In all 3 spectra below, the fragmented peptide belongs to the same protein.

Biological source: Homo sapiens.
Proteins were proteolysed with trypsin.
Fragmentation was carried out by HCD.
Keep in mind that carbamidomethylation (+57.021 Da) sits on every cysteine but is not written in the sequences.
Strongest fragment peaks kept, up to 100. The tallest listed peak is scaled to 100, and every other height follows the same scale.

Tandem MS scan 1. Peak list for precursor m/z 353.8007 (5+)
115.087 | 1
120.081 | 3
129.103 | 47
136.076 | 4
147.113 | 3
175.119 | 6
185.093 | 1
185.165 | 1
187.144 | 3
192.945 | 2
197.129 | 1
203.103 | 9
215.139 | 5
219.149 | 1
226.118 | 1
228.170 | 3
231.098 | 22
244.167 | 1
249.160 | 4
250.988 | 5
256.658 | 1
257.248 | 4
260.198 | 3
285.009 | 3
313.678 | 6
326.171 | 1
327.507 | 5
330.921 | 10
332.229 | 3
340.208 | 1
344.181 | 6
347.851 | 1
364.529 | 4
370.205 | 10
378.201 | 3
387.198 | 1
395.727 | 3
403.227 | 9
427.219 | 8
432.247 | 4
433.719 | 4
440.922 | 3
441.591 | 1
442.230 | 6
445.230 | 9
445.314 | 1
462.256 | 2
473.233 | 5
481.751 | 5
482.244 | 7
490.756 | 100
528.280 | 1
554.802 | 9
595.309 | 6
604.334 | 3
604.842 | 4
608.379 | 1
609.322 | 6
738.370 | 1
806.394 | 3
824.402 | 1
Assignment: TEITIVKPQESAHRR (99%)
Peak annotations:
y1	175.119
IT-CO internal	187.144
IT-H2O internal	197.129
a2	203.103
IT internal	215.139
PQ internal	226.118
VK internal	228.170
b2	231.098
y5 2+	313.678
b3-H2O	326.171
y8 3+	327.507
b3	344.181
y9 3+	370.205
y6 2+	378.201
y10 3+	403.227
b4-H2O	427.219
y7-NH3 2+	433.719
y11 3+	440.922
y7 2+	442.230
b4	445.230
y8-H2O 2+	481.751
y8-NH3 2+	482.244
y8 2+	490.756
y9 2+	554.802
y10 2+	604.334
y10 2+ isotope	604.842
y5-NH3	609.322
y6-NH3	738.370

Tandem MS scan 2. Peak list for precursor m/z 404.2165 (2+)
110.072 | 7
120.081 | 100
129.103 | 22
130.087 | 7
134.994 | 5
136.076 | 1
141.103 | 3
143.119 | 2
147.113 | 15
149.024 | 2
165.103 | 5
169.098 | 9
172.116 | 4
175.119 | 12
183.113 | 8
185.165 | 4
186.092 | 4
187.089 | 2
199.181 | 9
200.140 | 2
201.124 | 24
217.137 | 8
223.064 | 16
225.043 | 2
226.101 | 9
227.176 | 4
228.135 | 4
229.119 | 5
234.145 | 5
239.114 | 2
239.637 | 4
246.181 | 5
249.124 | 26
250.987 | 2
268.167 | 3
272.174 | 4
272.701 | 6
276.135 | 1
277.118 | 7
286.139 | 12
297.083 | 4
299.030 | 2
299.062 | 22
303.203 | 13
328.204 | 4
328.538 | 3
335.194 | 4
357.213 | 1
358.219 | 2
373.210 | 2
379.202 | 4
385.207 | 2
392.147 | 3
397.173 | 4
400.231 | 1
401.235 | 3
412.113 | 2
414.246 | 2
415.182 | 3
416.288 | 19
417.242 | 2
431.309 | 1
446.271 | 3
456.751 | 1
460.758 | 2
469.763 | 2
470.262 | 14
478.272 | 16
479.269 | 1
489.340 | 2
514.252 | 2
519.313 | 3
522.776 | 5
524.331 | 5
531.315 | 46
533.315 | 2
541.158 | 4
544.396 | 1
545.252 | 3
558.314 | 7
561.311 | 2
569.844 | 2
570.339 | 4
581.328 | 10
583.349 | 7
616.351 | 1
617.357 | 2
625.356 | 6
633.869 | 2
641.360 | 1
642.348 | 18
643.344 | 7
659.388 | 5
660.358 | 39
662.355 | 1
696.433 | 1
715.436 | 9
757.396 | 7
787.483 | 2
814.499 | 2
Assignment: FQ[Deamidated]DLGVK (99%)
Peak annotations:
imm F	120.081
y1-H2O	129.103
y1-NH3	130.087
y1	147.113
DL-CO internal	201.124
DL internal	229.119
y2	246.181
a2	249.124
b2	277.118
DLG internal	286.139
y3	303.203
DLGV internal	385.207
b3	392.147
Q[Deamidated]DLG internal	415.182
y4	416.288
y5	531.315
y6-H2O	642.348
y6	660.358

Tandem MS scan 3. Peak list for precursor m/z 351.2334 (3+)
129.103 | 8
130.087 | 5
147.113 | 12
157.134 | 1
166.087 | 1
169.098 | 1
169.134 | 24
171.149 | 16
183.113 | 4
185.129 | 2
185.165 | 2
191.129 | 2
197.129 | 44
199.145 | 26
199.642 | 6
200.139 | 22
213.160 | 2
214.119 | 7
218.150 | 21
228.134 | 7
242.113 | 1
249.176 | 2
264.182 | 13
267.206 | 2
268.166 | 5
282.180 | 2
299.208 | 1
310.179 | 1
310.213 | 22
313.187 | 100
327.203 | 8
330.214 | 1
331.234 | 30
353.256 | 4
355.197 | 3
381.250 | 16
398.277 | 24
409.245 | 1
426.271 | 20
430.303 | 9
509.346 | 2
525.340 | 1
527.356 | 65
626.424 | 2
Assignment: VVNIVPVIAK (99%)
Peak annotations:
y1-H2O	129.103
y1-NH3	130.087
y1	147.113
IA-CO internal	157.134
VP-CO internal	169.134
a2	171.149
IA internal	185.129
IV-CO internal	185.165
VP internal	197.129
b2	199.145
y2-H2O	200.139
IV internal	213.160
VN internal	214.119
y2	218.150
NI internal	228.134
y5 2+	264.182
IVP internal	310.213
b3	313.187
VNI internal	327.203
y3	331.234
PVIA internal	381.250
a4	398.277
b4-NH3	409.245
b4	426.271
y4	430.303
b5	525.340
y5	527.356
y6	626.424

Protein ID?
Septin-9 (SEPTIN9, Q9UHD8).

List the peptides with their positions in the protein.
FQDLGVK (63-69), TEITIVKPQESAHRR (150-164), VVNIVPVIAK (436-445).

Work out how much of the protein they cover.
5% of the sequence (32 out of 586 residues).